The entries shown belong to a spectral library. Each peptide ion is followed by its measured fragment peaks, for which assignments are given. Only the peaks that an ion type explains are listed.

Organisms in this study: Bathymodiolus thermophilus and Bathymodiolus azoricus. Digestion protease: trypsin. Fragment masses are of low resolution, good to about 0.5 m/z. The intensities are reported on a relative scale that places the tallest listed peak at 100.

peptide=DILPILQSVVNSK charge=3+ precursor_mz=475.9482
599.63;100% y11^2+
590.45;51% y11-H2O^2+
542.67;49% y10^2+
447.39;41% y4
229.13;33% b2
533.90;32% y10-H2O^2+
342.32;27% b3
201.20;24% a2
381.38;21% y7^2+
633.41;19% y6
490.57;15% b9^2+
665.59;12% b6
397.34;10% b7^2+
317.41;6% y6^2+
552.42;6% b5
348.37;5% y3
546.39;4% y5
634.48;3% y6 iso1
761.45;3% y7
Certainty: 99%

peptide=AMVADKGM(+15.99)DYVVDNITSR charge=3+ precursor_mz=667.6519
804.42;100% y7
900.41;94% y16^2+
599.43;89% b11^2+
820.03;64% b15^2+
705.34;56% y6
649.02;56% b12^2+
549.86;47% b10^2+
850.70;33% y15^2+
590.34;31% y5
870.61;31% b16^2+
805.46;29% y7 iso1
363.27;29% y3
903.49;25% y8
616.22;18% b6
904.48;15% y8 iso1
1098.49;13% b10
655.28;11% b7-H2O
1099.45;10% b10 iso1
476.31;9% y4
814.79;9% y14^2+
1197.56;9% b11
373.30;9% b4
Certainty: 99%

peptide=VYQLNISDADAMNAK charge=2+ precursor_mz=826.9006
922.41;100% y9
801.40;67% b7-NH3
1149.49;40% y11
731.51;30% b6
818.08;29% precursor-H2O^2+
923.39;27% y9 iso1
802.43;26% b7-NH3 iso1
1035.50;23% y10
1262.59;21% y12
835.42;17% y8
1150.50;13% y11 iso1
649.40;12% y6
732.53;12% b6 iso1
534.34;11% y5
1036.51;11% y10 iso1
720.27;10% y7
601.33;10% b5-NH3
714.44;10% b6-NH3
1263.69;10% y12 iso1
391.35;9% b3
1004.46;9% b9
504.37;8% b4
933.57;7% b8
1321.73;6% b12
721.34;6% y7 iso1
715.41;6% b6-NH3 iso1
618.35;6% b5
Certainty: 99%

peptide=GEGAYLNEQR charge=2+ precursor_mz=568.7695
559.90;100% precursor-H2O^2+
822.45;63% y6
546.27;62% y4
659.38;49% y5
475.68;29% y8^2+
823.47;24% y6 iso1
432.29;17% y3
478.36;14% b5
547.19;14% y4 iso1
315.34;14% b4
950.48;13% y8
591.30;13% b6
660.48;11% y5 iso1
460.25;10% b5-H2O
187.11;9% b2
573.40;9% b6-H2O
244.16;7% b3
688.39;7% b7-NH3
433.28;6% y3 iso1
642.40;5% y5-NH3
450.22;5% a5
175.06;4% y1
805.44;4% y6-NH3
817.42;3% b8-NH3
Certainty: 99%

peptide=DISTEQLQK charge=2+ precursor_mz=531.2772
833.50;100% y7
522.49;65% precursor-H2O^2+
201.13;30% a2
834.50;29% y7 iso1
229.20;26% b2
417.43;19% y7^2+ or b4
915.54;17% b8
645.49;13% y5
746.47;12% y6
916.42;10% b8 iso1
516.33;9% y4
787.51;8% b7
747.42;7% y6 iso1
816.54;6% y7-NH3
316.33;6% b3
674.48;5% b6
897.55;5% b8-H2O
275.34;4% y2
817.41;4% y7-NH3 iso1
388.42;4% y3
Certainty: 99%

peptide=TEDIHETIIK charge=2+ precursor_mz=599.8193
485.01;100% y8^2+
740.52;84% y6
590.57;67% precursor-H2O^2+
968.62;50% y8
346.22;37% b3
939.54;28% b8
853.57;22% y7
741.62;21% y6 iso1
921.42;20% b8-H2O
370.76;16% y6^2+
427.42;14% y7^2+
725.33;14% b6
969.69;14% y8 iso1
474.43;14% y4
203.21;12% a2
431.34;12% a4
549.56;11% y9^2+
373.41;9% y3
260.31;9% y2
231.21;8% b2
940.72;8% b8 iso1
922.56;8% b8-H2O iso1
459.36;7% b4
328.30;7% b3-H2O
585.55;7% y5-H2O
Certainty: 99%